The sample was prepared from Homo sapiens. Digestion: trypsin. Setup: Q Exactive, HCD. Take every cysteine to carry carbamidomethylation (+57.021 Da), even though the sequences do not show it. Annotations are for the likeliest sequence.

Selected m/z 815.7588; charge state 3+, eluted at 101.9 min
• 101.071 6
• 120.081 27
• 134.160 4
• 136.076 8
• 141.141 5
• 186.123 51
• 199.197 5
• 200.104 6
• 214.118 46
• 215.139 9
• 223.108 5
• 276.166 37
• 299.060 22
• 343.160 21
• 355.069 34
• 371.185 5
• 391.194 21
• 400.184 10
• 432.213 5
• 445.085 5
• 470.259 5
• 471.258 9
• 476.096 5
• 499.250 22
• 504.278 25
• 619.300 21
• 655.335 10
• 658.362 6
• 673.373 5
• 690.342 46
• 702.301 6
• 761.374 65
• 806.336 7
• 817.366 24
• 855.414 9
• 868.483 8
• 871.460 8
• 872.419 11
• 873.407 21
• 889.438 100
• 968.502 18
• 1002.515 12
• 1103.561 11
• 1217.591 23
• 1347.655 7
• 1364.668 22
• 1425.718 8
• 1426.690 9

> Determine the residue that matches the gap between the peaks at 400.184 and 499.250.
The step is 99.066; valine (V) has residue mass 99.068 and matches it.

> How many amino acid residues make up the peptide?
23 residues long.

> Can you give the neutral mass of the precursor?
2444.255 Da, calculated as (m/z − 1.00728) × 3.

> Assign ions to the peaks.
276.17 = y2 +TR, 391.19 = y3 +D, 504.28 = y4 +I, 619.30 = y5 +D, 690.34 = y6 +A, 761.37 = y7 +A, 889.44 = y8 +Q, 1002.52 = y9 +I, 1103.56 = y10 +T, 1217.59 = y11 +N, 1364.67 = y12 +F, 214.12 = b2 +NV, 343.16 = b3 +E, 400.18 = b4 +G, 499.25 = b5 +V, 655.34 = b7 +GV, 855.41 = b9 +AE, 968.50 = b10 +L, 872.42 = y8-NH3, 1347.66 = y12-NH3, 1425.72 = b14-H2O, 186.12 = a2, 200.10 = internal-QA, 215.14 = internal-TI, 101.07 = imm. Q, 120.08 = imm. F

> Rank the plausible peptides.
NVEGVGVAELLFNTIQAADIDTR [0.99]

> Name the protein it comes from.
Actin-related protein 2 (ACTR2, P61160), residues 272 to 294.

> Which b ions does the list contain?
b2, b3, b4, b5, b7, b9 and b10.

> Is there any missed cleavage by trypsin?
None.

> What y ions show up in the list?
y2, y3, y4, y5, y6, y7, y8, y9, y10, y11 and y12.